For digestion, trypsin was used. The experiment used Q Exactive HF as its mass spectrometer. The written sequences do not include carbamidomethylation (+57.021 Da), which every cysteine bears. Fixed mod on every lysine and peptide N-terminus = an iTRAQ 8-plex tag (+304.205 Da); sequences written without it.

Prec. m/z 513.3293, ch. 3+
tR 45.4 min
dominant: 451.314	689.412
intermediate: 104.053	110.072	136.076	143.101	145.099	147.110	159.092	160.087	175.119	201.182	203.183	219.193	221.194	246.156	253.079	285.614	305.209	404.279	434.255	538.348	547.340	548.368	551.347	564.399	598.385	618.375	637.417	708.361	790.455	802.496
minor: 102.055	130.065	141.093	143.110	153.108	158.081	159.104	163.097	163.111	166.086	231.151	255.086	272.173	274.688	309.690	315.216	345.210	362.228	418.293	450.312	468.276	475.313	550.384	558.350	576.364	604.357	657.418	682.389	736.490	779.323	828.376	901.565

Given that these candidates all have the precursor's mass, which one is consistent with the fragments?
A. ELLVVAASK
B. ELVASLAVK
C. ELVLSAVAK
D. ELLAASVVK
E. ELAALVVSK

The answer is E. b and y ions with a match: 4 for A, 4 for B, 3 for C, 6 for D and 10 for E.

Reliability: secure, 99%
Fragment assignments:
102.055 → E immonium
434.255 → b(1)
451.314 → y(1)
538.348 → y(2)
547.340 → b(2)
618.375 → b(3)
637.417 → y(3)
689.412 → b(4)
736.490 → y(4)
802.496 → b(5)
901.565 → b(6)